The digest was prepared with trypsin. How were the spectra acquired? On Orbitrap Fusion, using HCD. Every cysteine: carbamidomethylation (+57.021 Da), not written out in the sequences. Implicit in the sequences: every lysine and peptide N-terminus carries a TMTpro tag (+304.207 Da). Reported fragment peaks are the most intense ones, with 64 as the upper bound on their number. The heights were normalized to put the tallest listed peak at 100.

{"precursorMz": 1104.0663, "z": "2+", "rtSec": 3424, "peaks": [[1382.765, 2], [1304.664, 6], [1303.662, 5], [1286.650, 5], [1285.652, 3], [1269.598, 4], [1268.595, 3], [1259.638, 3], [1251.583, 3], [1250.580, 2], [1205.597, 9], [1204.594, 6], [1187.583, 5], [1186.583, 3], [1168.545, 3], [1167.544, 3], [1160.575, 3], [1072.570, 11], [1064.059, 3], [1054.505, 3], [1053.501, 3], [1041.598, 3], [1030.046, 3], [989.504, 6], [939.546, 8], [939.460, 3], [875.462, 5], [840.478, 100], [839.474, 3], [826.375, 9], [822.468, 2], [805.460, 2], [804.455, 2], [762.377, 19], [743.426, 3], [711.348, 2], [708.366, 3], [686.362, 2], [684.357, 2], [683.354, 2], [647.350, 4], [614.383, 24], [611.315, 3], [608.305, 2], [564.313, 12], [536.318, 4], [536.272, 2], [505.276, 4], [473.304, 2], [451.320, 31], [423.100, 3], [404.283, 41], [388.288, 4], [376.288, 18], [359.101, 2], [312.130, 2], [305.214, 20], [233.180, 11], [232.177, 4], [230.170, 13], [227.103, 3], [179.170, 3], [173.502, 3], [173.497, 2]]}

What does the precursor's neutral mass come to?
First m/z − 1.00728, then × 2: 2206.118 Da.

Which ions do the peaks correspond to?
int. PE = 227.103; tag ion = 305.214; a1 = 376.288; b1 = 404.283; int. CM(ox)D = 423.100; y1 = 451.320; a2 = 536.318; b2 = 564.313; y2 = 614.383; b3-CH4SO = 647.350; a3 = 683.354; b3 = 711.348; y3 = 743.426; b4-CH4SO = 762.377; y4-H2O = 822.468; b4 = 826.375; y4 = 840.478; b5-CH4SO = 875.462; b5 = 939.460; y5 = 939.546; b6-CH4SO = 989.504; b6 = 1053.501; b6 M+1 = 1054.505; b7 = 1167.544; b7 M+1 = 1168.545; b8-CH4SO = 1204.594; b8-CH4SO M+1 = 1205.597; b8-H2O = 1250.580; b8-H2O M+1 = 1251.583; b8 = 1268.595; b8 M+1 = 1269.598; b9-CH4SO = 1303.662; b9-CH4SO M+1 = 1304.664

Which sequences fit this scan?
VCM(ox)DLNNTVPEYK
Estimated confidence: 99%

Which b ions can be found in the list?
b1, b2, b3, b4, b5, b6, b7 and b8.

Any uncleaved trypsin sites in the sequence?
No.

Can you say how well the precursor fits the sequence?
Error in ppm: -3.6 (calculated m/z 1104.0702).

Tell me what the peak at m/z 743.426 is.
m/z 743.426 = y3; the last 3 residues (EYK), charge 1+.